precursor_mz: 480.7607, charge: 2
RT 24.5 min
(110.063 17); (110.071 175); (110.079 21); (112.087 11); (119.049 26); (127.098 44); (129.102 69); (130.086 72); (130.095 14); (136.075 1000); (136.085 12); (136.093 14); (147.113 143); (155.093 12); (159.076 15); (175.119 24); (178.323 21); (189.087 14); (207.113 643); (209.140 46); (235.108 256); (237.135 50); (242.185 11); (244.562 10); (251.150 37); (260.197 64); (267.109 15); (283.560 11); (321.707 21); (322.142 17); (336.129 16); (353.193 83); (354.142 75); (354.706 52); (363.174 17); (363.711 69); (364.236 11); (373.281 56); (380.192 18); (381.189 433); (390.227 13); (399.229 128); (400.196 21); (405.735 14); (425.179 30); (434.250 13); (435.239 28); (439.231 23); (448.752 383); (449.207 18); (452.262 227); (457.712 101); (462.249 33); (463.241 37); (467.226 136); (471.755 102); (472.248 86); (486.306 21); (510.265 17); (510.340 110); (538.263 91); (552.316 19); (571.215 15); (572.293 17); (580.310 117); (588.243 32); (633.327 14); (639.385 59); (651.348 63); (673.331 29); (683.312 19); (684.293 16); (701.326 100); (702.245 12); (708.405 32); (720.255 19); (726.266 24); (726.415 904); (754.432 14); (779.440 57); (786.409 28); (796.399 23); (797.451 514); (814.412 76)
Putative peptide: YASQ(deam)HLIK
Confidence: 50%
Also possible: YASQ(deam)HLLK (50%)
The sequence fits with Ile and with Leu.
Neutral mass: 959.507 Da
Matched peaks, taking the likeliest candidate:
147.11 → y1
260.20 → y2
373.28 → y3
510.34 → y4
639.39 → y5
726.42 → y6
363.71 → y6²⁺
797.45 → y7
399.23 → y7²⁺
235.11 → b2
322.14 → b3
588.24 → b5
701.33 → b6
814.41 → b7
129.10 → y1-H2O
130.09 → y1-NH3
242.19 → y2-H2O
708.41 → y6-H2O
354.71 → y6-H2O²⁺
779.44 → y7-H2O
390.23 → y7-H2O²⁺
571.22 → b5-NH3
683.31 → b6-H2O
684.29 → b6-NH3
796.40 → b7-H2O
207.11 → a2
673.33 → a6
471.76 → p-H2O²⁺
472.25 → p-NH3²⁺
159.08 → internal-AS
251.15 → internal-HL
267.11 → internal-Q(deam)H
336.13 → internal-SQ(deam)H-H2O
354.14 → internal-SQ(deam)H
364.24 → internal-HLI
380.19 → internal-Q(deam)HL
425.18 → internal-ASQ(deam)H
467.23 → internal-SQ(deam)HL
110.07 → immonium H
136.08 → immonium Y

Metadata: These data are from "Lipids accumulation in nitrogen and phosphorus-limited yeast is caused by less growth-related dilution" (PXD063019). The study's record names Yarrowia lipolytica and Rhodotorula toruloides. Cryomilled cells lysed in SDS, reduced, NEM-alkylated, methanol-chloroform precipitated, UPS2 spiked, LysC/trypsin digested, medium-pH reverse-phase fractionated into 24 fractions; label-free DDA on nLC-1200 with Orbitrap Fusion Lumos, 90-min gradient. Conditions of this sample: strain: IFO0880; material: cells; method: label-free data-dependent acquisition, Orbitrap Fusion Lumos. The protease here was trypsin. Fragmentation mode: HCD.